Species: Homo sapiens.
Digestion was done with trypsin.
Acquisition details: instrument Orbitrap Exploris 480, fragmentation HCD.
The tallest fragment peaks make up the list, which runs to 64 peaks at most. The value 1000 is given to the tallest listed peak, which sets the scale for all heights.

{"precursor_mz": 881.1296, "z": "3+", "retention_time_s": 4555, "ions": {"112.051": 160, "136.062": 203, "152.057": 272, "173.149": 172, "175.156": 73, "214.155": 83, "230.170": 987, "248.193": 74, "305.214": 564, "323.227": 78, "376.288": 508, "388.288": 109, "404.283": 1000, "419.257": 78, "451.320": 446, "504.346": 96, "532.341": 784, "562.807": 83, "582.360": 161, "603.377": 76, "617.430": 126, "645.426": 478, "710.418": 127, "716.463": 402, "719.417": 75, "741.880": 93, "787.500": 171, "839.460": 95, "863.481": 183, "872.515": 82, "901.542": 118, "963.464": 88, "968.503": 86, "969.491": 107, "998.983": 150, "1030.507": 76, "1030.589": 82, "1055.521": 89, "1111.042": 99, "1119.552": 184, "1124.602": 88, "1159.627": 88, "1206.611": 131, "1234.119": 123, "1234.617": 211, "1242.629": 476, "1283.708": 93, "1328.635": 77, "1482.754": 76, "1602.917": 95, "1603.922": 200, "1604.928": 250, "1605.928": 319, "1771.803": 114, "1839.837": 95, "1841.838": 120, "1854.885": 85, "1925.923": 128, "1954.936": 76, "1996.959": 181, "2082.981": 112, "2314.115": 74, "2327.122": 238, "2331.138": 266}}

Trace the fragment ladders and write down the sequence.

The precursor's neutral mass is 2640.367 Da, given m/z 881.1296 and charge 3+.

Beginning at water plus a proton (19.018), read the y ions from the C-terminus:
y1 451.320: +432.302 = K(+304.21)
y2 582.360: +131.040 = M
y3 710.418: +128.058 = Q
y4 839.460: +129.042 = E
y5 968.503: +129.043 = E
y6 1124.602: +156.099 = R
y? 1482.754: +358.152 = residues not identified by this step
y? 1854.885: +372.131 = residues not identified by this step
y? 1925.923: +71.038 = A
y? 1996.959: +71.036 = A
The last y ion falls 644.42 short of MH+, which corresponds to residues not identified by this step

b ladder (N-terminus first), start = proton (1.007):
b1 404.283: +403.276 = V with the terminal +304.21
b2 532.341: +128.058 = Q
b3 645.426: +113.085 = L/I
b4 716.463: +71.037 = A
b5 787.500: +71.037 = A
b6 901.542: +114.042 = N
b7 1030.589: +129.047 = E
b8 1159.627: +129.038 = E

So far the sequence reads (tmtpro)-VQLAANEE[gap 358.152]REEQMK(tmtpro), with masses in place of the unread parts. Mass does not tell L from I, so L stands for either.

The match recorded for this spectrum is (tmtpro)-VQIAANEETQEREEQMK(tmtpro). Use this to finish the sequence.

- TQE: calculated 358.149, observed 358.152
Whole peptide: calculated 2640.367 Da, measured 2640.367.

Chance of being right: 99%
Fragment assignments: 305.214 is cleaved tag, 376.288 is a1, 404.283 is b1, 451.320 is y1, 504.346 is a2, 532.341 is b2, 562.807 is y6^2, 582.360 is y2, 617.430 is a3, 645.426 is b3, 710.418 is y3, 716.463 is b4, 741.880 is y9^2, 787.500 is b5, 839.460 is y4, 901.542 is b6, 963.464 is y13^2, 968.503 is y5, 998.983 is y14^2, 1030.507 is b15^2, 1030.589 is b7, 1055.521 is y15^2, 1111.042 is y16-NH3^2, 1119.552 is y16^2, 1124.602 is y6, 1159.627 is b8, 1482.754 is y9, 1854.885 is y12, 1925.923 is y13, 1996.959 is y14